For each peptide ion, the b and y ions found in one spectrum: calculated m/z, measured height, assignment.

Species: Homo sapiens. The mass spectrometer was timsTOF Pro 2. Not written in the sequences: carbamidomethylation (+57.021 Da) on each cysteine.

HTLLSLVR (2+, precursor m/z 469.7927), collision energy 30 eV
239.114	20	b2
387.271	31	y3
474.303	31	y4
552.314	52	b5
587.388	41	y5
665.398	31	b6
700.472	53	y6
801.519	100	y7

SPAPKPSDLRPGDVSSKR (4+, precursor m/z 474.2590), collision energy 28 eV
303.214	21	y2
353.182	9	b4
390.246	30	y3
423.227	32	y8 2+
477.278	26	y4
481.277	5	b5
557.820	100	y10 2+
576.346	15	y5
615.333	23	y11 2+
658.849	21	y12 2+
659.841	44	b13 2+
691.373	11	y6
707.376	81	y13 2+
709.375	13	b14 2+
748.395	15	y7
771.423	19	y14 2+
819.950	7	y15 2+
845.448	7	y8

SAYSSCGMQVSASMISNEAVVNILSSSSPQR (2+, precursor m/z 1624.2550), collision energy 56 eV
487.262	37	y4
574.294	48	y5
661.326	100	y6
748.358	27	y7
861.442	14	y8
1071.423	57	b10
1088.569	27	y10
1229.493	47	b12
1357.743	27	y13
1486.786	12	y14
1560.649	27	b15

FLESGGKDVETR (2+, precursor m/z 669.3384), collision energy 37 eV
504.278	100	y4
619.305	17	y5
933.468	31	b9
1062.510	16	b10
1077.517	94	y10

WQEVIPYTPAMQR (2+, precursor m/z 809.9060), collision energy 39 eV
303.178	5	y2
315.145	41	b2
434.218	13	y3
444.188	58	b3
543.256	64	b4
602.308	11	y5
656.340	16	b5
703.356	15	y6
753.393	1	b6
866.419	6	y7
916.456	1	b7
963.472	100	y8
1017.504	3	b8
1076.556	34	y9
1175.624	5	y10
1185.594	7	b10
1304.667	13	y11
1316.634	6	b11
1432.725	2	y12

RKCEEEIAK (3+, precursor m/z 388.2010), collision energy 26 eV
285.203	41	b2
352.163	82	b5 2+
460.277	100	y4
574.277	42	b4
589.319	79	y5
703.319	39	b5
832.362	53	b6

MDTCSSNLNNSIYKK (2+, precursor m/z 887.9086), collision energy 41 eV
348.122	34	b3
438.271	32	y3
508.153	33	b4
551.355	100	y4
595.185	45	b5
638.387	50	y5
682.217	8	b6
752.430	9	y6
796.260	12	b7
866.473	51	y7
909.344	60	b8
979.557	47	y8
1023.387	29	b9
1093.600	20	y9
1137.430	24	b10
1180.632	8	y10
1267.664	42	y11
1337.546	10	b12
1427.695	20	y12